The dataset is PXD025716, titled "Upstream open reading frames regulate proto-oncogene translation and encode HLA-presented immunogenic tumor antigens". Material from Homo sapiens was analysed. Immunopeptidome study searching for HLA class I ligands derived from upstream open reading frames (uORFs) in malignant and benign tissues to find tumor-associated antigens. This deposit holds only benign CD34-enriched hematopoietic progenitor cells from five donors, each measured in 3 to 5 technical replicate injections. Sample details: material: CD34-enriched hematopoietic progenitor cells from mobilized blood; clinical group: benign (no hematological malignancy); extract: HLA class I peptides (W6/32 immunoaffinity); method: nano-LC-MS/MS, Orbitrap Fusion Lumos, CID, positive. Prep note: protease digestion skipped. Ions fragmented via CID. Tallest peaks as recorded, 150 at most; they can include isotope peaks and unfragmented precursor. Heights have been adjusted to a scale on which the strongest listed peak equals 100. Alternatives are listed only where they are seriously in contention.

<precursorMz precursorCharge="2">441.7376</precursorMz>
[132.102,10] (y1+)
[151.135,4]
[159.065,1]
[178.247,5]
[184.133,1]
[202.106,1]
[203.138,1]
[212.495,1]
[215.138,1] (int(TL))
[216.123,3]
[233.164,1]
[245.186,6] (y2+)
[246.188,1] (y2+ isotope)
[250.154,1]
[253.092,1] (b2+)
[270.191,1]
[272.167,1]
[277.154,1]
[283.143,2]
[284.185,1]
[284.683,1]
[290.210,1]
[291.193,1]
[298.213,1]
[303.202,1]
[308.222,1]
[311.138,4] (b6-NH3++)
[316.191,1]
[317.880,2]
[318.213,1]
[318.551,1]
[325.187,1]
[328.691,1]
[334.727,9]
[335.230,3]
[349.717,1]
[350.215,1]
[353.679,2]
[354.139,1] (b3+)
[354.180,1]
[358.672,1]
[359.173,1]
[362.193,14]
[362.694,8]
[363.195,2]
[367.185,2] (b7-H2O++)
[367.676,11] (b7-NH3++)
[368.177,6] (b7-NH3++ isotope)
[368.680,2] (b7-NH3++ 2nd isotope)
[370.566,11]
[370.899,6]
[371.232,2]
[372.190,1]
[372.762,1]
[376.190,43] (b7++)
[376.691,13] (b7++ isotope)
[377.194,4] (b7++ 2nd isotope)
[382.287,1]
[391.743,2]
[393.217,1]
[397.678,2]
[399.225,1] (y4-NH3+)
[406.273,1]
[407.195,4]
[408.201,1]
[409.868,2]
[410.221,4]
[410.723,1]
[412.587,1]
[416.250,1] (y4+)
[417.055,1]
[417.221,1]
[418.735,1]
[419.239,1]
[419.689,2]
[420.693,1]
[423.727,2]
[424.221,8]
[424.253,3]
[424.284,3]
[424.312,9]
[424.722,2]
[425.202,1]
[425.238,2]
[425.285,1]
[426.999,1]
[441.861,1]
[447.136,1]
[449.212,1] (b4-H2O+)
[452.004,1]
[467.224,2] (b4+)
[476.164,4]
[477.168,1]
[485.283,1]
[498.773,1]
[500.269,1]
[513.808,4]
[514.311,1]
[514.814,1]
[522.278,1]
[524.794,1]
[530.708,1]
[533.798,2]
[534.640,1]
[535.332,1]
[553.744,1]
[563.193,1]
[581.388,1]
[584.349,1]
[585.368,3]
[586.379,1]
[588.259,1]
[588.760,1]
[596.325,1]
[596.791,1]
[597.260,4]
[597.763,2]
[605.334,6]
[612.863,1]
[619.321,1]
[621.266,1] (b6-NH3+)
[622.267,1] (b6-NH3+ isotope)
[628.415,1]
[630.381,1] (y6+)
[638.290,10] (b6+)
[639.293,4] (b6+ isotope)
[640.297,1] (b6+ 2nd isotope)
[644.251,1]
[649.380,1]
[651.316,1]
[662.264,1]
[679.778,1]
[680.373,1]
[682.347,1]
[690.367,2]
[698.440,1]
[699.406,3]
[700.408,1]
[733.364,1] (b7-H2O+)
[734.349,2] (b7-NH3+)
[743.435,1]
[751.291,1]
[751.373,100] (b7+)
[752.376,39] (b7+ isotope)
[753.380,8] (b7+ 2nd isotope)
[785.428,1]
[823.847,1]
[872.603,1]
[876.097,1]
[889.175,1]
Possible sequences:
1. DHTLGNII	very high
Modified residues: none; Calculated mass: 881.4607 Da; Mass error: -0.0 ppm; Cleavages seen: 5 of 7; Residues the ladder does not order: D1-H2, G5-N6